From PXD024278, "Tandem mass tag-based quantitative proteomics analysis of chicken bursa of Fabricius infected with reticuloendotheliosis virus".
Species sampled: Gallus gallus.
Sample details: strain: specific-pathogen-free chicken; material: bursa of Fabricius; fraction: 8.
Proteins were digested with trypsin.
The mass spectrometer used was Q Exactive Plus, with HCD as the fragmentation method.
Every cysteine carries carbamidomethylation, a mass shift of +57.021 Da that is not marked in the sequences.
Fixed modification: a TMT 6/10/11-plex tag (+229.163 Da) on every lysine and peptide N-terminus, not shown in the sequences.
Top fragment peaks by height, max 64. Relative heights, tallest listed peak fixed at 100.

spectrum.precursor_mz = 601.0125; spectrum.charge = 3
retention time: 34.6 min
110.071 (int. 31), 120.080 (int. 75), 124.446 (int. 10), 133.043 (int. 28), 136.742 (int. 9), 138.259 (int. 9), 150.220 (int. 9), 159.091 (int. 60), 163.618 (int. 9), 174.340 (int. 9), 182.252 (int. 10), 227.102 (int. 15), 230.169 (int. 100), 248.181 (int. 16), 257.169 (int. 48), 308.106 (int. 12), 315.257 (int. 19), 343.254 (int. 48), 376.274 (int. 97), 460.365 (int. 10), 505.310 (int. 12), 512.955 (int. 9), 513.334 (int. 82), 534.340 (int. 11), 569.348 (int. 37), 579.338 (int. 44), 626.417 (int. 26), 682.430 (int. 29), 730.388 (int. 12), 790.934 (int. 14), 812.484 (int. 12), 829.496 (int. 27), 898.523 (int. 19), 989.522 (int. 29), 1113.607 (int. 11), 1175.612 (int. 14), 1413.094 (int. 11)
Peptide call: IPEIFCWLHK
Match probability: 0.99
Formula: C81[13C]8H135N17[15N]2O18S
Share of listed intensity explained: 77%
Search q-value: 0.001
Fragment assignments:
* 230.17 = cleaved tag
* 376.27 = y1
* 513.33 = y2
* 120.08 = imm(F)
* 159.09 = imm(W)
* 343.25 = b1
* 257.17 = y2(2+)
* 569.35 = b3
* 110.07 = imm(H)
* 989.52 = b6
* 682.43 = b4
* 133.04 = imm(C(cam))
* 829.50 = b5
* 626.42 = y3
* 315.26 = a1
* 227.10 = internal PE
* 1175.61 = b7
* 812.48 = y4
* 308.11 = internal FC